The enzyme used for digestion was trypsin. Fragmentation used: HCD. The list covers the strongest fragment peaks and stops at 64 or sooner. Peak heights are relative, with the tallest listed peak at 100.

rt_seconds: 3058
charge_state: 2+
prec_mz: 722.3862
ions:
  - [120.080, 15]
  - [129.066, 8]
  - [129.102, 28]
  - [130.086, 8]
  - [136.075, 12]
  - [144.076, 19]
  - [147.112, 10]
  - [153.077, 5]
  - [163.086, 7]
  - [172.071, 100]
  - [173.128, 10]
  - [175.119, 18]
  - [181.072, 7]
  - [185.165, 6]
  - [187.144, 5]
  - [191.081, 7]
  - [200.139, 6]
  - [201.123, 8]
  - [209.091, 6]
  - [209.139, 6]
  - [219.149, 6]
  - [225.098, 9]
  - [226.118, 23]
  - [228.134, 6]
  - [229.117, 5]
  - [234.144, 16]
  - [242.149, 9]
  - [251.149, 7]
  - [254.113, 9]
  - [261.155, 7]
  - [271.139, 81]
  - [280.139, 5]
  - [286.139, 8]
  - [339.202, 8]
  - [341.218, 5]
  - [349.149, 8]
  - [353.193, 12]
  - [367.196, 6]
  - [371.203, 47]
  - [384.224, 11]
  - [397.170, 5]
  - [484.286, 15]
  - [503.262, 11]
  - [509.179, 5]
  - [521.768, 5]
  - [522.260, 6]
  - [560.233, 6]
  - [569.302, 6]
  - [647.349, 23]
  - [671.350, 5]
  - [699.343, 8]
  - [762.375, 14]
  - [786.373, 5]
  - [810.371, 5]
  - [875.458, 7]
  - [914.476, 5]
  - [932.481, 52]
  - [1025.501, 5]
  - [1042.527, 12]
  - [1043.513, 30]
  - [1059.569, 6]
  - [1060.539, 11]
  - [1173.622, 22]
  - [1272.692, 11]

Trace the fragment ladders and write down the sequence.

The neutral mass is 1442.758 Da for the 2+ precursor at m/z 722.3862.

y ions read from the C-terminal end; the starting point is water plus a proton (19.018):
y1 147.112: +128.094 = K
y2 234.144: +87.032 = S
y3 371.203: +137.059 = H
y4 484.286: +113.083 = L/I
y5 647.349: +163.063 = Y
y6 762.375: +115.026 = D
y7 875.458: +113.083 = L/I
y8 932.481: +57.023 = G
y9 1060.539: +128.058 = Q
y10 1173.622: +113.083 = L/I
y11 1272.692: +99.070 = V
Step from the final y ion to the whole peptide (MH+): 171.07 = possibly G + N (order not shown)

b ions in order from the N-terminus, measured from a proton (1.007):
b ion 172.071: +171.064 = possibly G + N (order not shown)
b ion 271.139: +99.068 = V
b ion 384.224: +113.085 = L/I
b ion 569.302: +185.078 = possibly A + N, or G + Q (order not shown)

Combined: <171.064>VLQGLDYLHSK. These steps give only the mass of each gap. Any L could be I.

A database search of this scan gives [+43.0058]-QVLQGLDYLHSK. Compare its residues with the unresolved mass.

The gap of 171.064 is [+43.0058]-Q, calculated 171.064.
Peptide mass: 1442.752 Da (calculated).

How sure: 0.99
Assignments: 129.10 (y1-H2O), 130.09 (y1-NH3), 136.08 (Y immonium), 144.08 (a1), 147.11 (y1), 172.07 (b1), 201.12 (int. LD-CO), 225.10 (int. HS), 229.12 (int. LD), 234.14 (y2), 242.15 (int. LQ), 251.15 (int. LH), 254.11 (b2-NH3), 271.14 (b2), 286.14 (int. GLD), 341.22 (int. VLQ), 353.19 (y3-H2O), 367.20 (b3-NH3), 371.20 (y3), 384.22 (b3), 484.29 (y4), 521.77 (y9-H2O^2), 522.26 (y9-NH3^2), 569.30 (b5), 647.35 (y5), 762.38 (y6), 875.46 (y7), 914.48 (y8-H2O), 932.48 (y8), 1042.53 (y9-H2O), 1043.51 (y9-NH3), 1060.54 (y9), 1173.62 (y10), 1272.69 (y11)